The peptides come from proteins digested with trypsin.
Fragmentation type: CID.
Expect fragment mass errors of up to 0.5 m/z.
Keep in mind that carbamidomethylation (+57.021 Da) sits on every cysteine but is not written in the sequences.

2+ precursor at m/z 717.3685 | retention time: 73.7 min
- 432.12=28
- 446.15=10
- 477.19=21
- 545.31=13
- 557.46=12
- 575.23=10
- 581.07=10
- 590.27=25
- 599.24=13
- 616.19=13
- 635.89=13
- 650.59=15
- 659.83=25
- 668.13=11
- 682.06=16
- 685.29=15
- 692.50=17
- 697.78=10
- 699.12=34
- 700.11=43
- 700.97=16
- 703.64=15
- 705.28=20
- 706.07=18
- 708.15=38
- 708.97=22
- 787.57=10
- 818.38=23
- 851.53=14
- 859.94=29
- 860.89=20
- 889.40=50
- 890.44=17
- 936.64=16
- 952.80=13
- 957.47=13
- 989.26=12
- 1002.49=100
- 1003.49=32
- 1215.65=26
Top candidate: AM(ox)NVLADILQDSK, 0.99
Theoretical neutral mass: 1432.7232 Da; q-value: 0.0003; Order not fixed by the main ion series: N3-V4, D7-I8, Q10-K13
Assignments: 432.12 b4; 477.19 y4; 545.31 b5; 590.27 y5; 599.24 b6-NH3; 616.19 b6; 682.06 y12 2+; 708.15 precursor-H2O 2+; 818.38 y7; 889.40 y8; 890.44 y8 iso1; 957.47 b9; 1002.49 y9; 1003.49 y9 iso1; 1215.65 y11